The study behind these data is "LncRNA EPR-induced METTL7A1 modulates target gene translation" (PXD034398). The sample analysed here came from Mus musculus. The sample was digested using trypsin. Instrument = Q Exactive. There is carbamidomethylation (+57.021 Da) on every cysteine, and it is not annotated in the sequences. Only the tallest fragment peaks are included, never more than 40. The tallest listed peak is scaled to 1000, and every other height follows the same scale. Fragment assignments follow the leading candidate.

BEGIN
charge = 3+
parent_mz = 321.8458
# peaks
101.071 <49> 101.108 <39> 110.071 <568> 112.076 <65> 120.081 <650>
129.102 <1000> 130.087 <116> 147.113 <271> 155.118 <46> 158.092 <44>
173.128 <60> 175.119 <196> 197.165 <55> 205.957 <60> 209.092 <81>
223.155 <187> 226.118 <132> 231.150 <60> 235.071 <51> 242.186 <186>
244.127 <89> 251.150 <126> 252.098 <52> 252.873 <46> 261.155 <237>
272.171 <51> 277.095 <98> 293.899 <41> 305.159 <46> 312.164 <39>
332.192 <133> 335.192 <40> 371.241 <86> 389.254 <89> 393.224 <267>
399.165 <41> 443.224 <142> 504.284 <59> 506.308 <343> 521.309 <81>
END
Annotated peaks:
immonium Q: 101.071
a1: 101.108
immonium F: 120.081
y1-18: 129.102
y1-17: 130.087
y1: 147.113
b2: 242.186
y2-17: 244.127
y2: 261.155
y3: 332.192
b3-18: 371.241
b3: 389.254
y4-17: 443.224
b4: 504.284
Sequence: KLFDQANK (0.99)
Theoretical neutral mass: 962.5185 Da
Error: -3.1 ppm
Share of listed intensity explained: 52%
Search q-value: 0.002
From protein: Tight junction protein 2 (Tjp2, Q9Z0U1)
Position in protein: 820-827
Precursor neutral mass: 962.516 Da